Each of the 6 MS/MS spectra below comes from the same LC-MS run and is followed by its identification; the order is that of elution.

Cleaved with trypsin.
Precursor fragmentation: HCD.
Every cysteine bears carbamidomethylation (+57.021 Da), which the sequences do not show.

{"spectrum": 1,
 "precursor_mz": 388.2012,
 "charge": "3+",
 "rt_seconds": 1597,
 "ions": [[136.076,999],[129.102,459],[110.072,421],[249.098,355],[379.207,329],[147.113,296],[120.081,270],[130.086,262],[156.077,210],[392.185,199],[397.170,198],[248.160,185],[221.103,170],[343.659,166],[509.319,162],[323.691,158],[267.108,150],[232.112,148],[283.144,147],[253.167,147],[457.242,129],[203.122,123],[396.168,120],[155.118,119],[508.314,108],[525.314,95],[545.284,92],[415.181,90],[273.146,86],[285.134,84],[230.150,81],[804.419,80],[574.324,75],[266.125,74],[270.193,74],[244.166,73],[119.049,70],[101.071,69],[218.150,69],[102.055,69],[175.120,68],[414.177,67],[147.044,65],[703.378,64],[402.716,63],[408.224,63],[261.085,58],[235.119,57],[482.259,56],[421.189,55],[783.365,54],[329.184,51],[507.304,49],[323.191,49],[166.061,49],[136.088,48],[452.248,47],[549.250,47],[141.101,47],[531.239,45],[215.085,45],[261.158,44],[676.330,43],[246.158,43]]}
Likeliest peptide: CVVTESRPSK (fairly confident, 90%)
Monoisotopic mass: 1161.5812 Da
Labelled peaks: imm E 102.06 | y1-H2O 129.10 | y1-NH3 130.09 | y1 147.11 | a2 232.11 | y7++ 402.72 | y8++ 452.25 | y5 574.32 | y6 703.38 | y7 804.42

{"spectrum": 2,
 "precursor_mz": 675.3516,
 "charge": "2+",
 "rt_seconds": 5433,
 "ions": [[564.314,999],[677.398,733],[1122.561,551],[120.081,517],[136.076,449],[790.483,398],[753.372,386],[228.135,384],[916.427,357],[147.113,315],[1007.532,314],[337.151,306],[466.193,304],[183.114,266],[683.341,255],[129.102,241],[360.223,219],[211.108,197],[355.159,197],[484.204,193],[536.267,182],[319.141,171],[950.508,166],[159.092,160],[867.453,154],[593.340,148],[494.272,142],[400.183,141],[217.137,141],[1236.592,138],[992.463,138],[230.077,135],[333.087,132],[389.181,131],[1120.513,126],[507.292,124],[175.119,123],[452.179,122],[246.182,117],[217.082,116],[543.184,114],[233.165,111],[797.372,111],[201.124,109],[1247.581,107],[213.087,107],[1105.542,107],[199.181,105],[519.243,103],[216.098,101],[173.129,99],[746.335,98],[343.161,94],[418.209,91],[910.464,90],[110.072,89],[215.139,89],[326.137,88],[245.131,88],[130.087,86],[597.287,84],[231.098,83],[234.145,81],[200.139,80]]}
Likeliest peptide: LNDGCIIGFNVK (confident, 99%)
Monoisotopic mass: 1348.6809 Da
Labelled peaks: imm F 120.08 | y1-H2O 129.10 | y1-NH3 130.09 | y1 147.11 | a2 200.14 | b2-NH3 211.11 | b2 228.14 | internal ND 230.08 | y2 246.18 | internal GFN 319.14 | b3-NH3 326.14 | internal DGC 333.09 | b3 343.16 | y3 360.22 | b4 400.18 | internal GFNV 418.21 | y4 507.29 | b5-NH3 543.18 | y5 564.31 | y6 677.40 | y7 790.48 | y8 950.51 | y9 1007.53 | y10-NH3 1105.54 | y10 1122.56

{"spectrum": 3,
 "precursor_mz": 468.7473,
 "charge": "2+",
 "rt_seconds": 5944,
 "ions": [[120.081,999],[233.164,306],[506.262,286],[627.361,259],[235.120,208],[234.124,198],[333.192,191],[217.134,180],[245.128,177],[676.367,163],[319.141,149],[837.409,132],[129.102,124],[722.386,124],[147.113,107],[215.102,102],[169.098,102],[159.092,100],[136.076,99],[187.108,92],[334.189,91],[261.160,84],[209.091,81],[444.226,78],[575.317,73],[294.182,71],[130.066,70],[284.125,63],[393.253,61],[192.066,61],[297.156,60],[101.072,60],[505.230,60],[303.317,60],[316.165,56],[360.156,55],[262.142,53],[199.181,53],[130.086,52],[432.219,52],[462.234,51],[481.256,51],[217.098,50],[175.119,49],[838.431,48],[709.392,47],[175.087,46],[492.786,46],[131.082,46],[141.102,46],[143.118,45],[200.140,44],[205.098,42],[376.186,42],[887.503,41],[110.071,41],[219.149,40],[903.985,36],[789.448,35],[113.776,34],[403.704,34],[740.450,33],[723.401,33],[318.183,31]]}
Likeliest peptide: VDFLEWK (confident, 99%)
Monoisotopic mass: 935.4753 Da
Labelled peaks: imm F 120.08 | y1-H2O 129.10 | y1-NH3 130.09 | y1 147.11 | imm W 159.09 | a2 187.11 | b2 215.10 | y2-NH3 316.17 | y2 333.19 | internal DFL 376.19 | y3-H2O 444.23 | y3 462.23 | internal DFLE 505.23 | y4 575.32 | y5 722.39 | y6 837.41

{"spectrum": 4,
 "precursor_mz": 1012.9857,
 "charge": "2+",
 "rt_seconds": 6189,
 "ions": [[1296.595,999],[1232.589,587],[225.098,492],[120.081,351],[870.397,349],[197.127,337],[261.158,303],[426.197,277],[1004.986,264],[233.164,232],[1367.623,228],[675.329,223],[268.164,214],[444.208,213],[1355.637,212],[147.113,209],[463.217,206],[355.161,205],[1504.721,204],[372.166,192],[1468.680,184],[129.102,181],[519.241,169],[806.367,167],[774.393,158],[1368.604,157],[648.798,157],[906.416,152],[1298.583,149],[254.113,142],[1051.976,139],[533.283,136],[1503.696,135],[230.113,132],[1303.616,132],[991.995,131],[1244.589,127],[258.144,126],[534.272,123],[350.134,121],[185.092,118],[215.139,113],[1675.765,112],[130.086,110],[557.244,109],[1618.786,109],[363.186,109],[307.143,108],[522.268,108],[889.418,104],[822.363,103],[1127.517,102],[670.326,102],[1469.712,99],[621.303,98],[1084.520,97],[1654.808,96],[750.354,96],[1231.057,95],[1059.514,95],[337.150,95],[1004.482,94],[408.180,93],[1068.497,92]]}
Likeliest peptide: SHFNALYDTLLESNLCK (confident, 99%)
Monoisotopic mass: 2023.9673 Da
Labelled peaks: imm F 120.08 | y1-H2O 129.10 | y1-NH3 130.09 | y1 147.11 | b2 225.10 | y2 307.14 | b3 372.17 | y4 534.27 | b5 557.24 | y5 621.30 | b6 670.33 | y6 750.35 | prec-NH3++ 1004.48 | y11 1355.64

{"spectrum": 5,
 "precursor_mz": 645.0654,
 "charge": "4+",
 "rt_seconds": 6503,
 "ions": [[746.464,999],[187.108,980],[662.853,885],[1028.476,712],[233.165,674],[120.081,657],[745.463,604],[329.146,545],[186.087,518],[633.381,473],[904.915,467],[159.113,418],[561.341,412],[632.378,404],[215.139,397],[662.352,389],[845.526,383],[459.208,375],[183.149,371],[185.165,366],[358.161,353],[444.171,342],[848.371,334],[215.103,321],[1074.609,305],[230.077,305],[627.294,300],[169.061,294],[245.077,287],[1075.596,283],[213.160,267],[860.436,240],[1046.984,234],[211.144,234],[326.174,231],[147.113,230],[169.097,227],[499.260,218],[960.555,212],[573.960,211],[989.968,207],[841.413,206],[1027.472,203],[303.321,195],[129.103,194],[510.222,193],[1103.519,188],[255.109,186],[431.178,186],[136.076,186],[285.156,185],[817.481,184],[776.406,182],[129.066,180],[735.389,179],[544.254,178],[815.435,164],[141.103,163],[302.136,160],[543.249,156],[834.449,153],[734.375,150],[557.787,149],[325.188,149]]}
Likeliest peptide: GQSVLNGLLDDCHDLVNDLSHQK (fairly confident, 90%)
Monoisotopic mass: 2576.2289 Da
Labelled peaks: y1-H2O 129.10 | y1 147.11 | b2-NH3 169.06 | b2 186.09 | b3-H2O 255.11 | y4 499.26 | y7 841.41 | y14++ 848.37 | y15++ 904.92 | y17++ 989.97 | y18++ 1046.98 | y19++ 1103.52

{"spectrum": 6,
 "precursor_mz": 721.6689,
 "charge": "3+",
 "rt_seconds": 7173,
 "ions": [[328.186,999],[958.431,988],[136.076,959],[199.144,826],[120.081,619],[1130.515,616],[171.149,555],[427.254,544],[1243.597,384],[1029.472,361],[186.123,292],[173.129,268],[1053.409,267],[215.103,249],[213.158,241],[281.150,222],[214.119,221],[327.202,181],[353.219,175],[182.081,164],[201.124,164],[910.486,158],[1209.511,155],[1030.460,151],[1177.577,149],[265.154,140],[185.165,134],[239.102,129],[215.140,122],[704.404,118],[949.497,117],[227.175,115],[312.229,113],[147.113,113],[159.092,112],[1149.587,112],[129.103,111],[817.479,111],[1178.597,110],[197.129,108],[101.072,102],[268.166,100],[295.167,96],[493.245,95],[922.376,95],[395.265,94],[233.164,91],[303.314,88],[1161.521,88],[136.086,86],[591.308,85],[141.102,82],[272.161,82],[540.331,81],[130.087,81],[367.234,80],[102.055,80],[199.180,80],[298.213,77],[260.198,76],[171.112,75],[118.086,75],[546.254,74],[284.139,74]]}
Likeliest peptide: NVILAPWCGVMECEEDIK (fairly confident, 90%)
Monoisotopic mass: 2161.9846 Da
Labelled peaks: imm E 102.06 | y1-H2O 129.10 | y1-NH3 130.09 | y1 147.11 | imm W 159.09 | a2 186.12 | b2 214.12 | y2 260.20 | b3 327.20 | y7 922.38 | y8 1053.41 | y10 1209.51